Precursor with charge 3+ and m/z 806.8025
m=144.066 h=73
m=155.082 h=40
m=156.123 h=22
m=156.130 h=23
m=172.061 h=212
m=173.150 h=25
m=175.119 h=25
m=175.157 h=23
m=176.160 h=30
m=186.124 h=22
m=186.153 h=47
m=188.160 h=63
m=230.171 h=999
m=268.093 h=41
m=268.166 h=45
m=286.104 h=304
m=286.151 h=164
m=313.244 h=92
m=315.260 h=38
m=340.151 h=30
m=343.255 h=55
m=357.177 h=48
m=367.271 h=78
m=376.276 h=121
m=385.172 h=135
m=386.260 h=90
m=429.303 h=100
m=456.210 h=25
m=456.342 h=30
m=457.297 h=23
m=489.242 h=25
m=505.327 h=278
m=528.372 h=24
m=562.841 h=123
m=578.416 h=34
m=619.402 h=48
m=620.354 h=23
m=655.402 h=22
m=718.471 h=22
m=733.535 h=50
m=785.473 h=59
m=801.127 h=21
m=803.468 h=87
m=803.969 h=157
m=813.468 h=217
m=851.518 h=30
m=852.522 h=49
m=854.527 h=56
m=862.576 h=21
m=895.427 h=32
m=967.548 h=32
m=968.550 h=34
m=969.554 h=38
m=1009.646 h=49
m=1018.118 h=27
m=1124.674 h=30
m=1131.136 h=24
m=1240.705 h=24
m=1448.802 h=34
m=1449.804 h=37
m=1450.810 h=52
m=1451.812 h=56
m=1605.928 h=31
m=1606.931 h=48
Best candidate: [TMT6plex]-ANVAK[Succinyl]PGLVDDFEK[TMT6plex]K[TMT6plex] [90%]
Modifications: a TMT 6/10/11-plex tag on the N-terminus, succinylation on K5, a TMT 6/10/11-plex tag on K14 and a TMT 6/10/11-plex tag on K15; Mass error: +3.4 ppm; Share of listed intensity explained: 52%; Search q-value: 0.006; Order not fixed by the main ion series: A1-K5, P6-G7, L8-V9
Peak assignments:
376.276 y1
733.535 y2
367.271 y2^2+
862.576 y3
1009.646 y4
505.327 y4^2+
1124.674 y5
562.841 y5^2+
620.354 y6^2+
1605.928 y10
803.468 y10^2+
813.468 b5
967.548 b7
785.473 a5
801.127 p-NH3^3+
268.166 int. PGL
230.171 whole tag
803.969 y10^2+ isotope
968.550 b7 isotope
969.554 b7 2nd isotope
1606.931 y10 isotope

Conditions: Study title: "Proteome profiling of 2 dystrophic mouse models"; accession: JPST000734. The sample originates from Mus musculus. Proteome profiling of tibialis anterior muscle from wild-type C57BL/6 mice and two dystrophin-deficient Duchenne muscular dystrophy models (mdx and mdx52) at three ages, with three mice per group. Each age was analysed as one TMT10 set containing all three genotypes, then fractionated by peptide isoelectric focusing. Conditions of this sample: strain: C57BL/6 background; material: tibialis anterior muscle; health: mixed: healthy and Duchenne muscular dystrophy models; time: 16 weeks of age; multiplexed genotypes: wild type, mdx, mdx52 (3 mice each); fraction: IEF fraction 41. The digest was prepared with trypsin. MS2 spectra: HCD, acquired on Q Exactive.